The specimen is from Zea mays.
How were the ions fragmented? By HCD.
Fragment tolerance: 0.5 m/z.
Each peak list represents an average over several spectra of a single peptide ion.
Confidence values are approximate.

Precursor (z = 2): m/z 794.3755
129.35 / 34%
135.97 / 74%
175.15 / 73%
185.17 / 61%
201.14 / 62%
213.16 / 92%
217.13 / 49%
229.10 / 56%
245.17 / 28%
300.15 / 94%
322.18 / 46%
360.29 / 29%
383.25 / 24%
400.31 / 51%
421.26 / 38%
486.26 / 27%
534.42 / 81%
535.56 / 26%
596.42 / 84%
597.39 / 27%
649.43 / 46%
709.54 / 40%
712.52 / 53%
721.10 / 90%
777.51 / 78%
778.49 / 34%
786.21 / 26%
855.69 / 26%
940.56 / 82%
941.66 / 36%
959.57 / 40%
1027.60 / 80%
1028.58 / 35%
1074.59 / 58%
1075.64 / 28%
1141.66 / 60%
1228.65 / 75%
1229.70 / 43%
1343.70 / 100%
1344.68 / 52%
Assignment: FPDSNSYQDLVFR (confidence 99%)
Intensity explained: 60%
Assignments: 135.97 (imm(Y)), 175.15 (y1), 217.13 (a2), 245.17 (b2), 322.18 (y2), 360.29 (b3), 421.26 (y3), 534.42 (y4), 535.56 (y4 M+1), 649.43 (y5), 721.10 (y12(2+)), 777.51 (y6), 778.49 (y6 M+1), 786.21 (precursor-NH3(2+)), 940.56 (y7), 941.66 (y7 M+1), 1027.60 (y8), 1028.58 (y8 M+1), 1141.66 (y9), 1228.65 (y10), 1229.70 (y10 M+1), 1343.70 (y11), 1344.68 (y11 M+1)